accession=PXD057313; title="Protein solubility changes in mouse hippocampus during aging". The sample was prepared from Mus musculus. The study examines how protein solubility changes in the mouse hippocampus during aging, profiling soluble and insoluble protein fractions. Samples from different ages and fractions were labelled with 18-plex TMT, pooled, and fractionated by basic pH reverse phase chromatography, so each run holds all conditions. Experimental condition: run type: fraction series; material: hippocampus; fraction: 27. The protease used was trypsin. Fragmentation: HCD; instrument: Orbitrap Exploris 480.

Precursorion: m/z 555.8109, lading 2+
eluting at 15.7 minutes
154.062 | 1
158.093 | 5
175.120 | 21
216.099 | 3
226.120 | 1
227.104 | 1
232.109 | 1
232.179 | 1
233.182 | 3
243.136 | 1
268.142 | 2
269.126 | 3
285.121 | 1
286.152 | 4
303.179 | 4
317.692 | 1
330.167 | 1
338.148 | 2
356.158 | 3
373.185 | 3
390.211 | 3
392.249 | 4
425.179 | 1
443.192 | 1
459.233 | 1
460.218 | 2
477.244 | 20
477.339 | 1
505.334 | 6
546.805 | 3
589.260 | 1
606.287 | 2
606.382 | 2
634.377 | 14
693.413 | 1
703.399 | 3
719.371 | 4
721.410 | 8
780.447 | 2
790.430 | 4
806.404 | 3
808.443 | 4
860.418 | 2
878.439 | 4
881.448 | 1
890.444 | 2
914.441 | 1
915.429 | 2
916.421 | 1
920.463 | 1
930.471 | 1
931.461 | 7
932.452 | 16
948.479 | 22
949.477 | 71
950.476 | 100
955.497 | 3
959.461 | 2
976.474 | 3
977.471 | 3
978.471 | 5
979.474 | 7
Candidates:
- (+304.21)-SLESSQR: 99%
Elemental formula: C39[13C]7H80N12[15N]2O17
Theoretical neutral mass: 1109.6001 Da
Precursor mass error: +6.4 ppm
Share of listed intensity explained: 31%
From protein: Disks large-associated protein 1 (Dlgap1, Q9D415)
Location: 947-953
Measured neutral mass: 1109.607 Da
Residues the ladder does not order: none
Peaks accounted for:
154.062 | 1 n/a
158.093 | 5 y1-NH3
175.120 | 21 y1
216.099 | 3 n/a
226.120 | 1 n/a
227.104 | 1 n/a
232.109 | 1 n/a
232.179 | 1 n/a
233.182 | 3 n/a
243.136 | 1 n/a
268.142 | 2 n/a
269.126 | 3 n/a
285.121 | 1 n/a
286.152 | 4 y2-NH3
303.179 | 4 y2
317.692 | 1 n/a
330.167 | 1 LES internal
338.148 | 2 n/a
356.158 | 3 n/a
373.185 | 3 y3-NH3
390.211 | 3 y3
392.249 | 4 b1
425.179 | 1 n/a
443.192 | 1 n/a
459.233 | 1 y4-H2O
460.218 | 2 y4-NH3
477.244 | 20 y4
477.339 | 1 a2
505.334 | 6 b2
546.805 | 3 parent-H2O²⁺
589.260 | 1 y5-NH3
606.287 | 2 y5
606.382 | 2 a3
634.377 | 14 b3
693.413 | 1 a4
703.399 | 3 b4-H2O
719.371 | 4 y6
721.410 | 8 b4
780.447 | 2 a5
790.430 | 4 b5-H2O
806.404 | 3 n/a
808.443 | 4 b5
860.418 | 2 n/a
878.439 | 4 n/a
881.448 | 1 n/a
890.444 | 2 n/a
914.441 | 1 n/a
915.429 | 2 n/a
916.421 | 1 n/a
920.463 | 1 n/a
930.471 | 1 n/a
931.461 | 7 n/a
932.452 | 16 n/a
948.479 | 22 n/a
949.477 | 71 n/a
950.476 | 100 n/a
955.497 | 3 n/a
959.461 | 2 n/a
976.474 | 3 n/a
977.471 | 3 n/a
978.471 | 5 n/a
979.474 | 7 n/a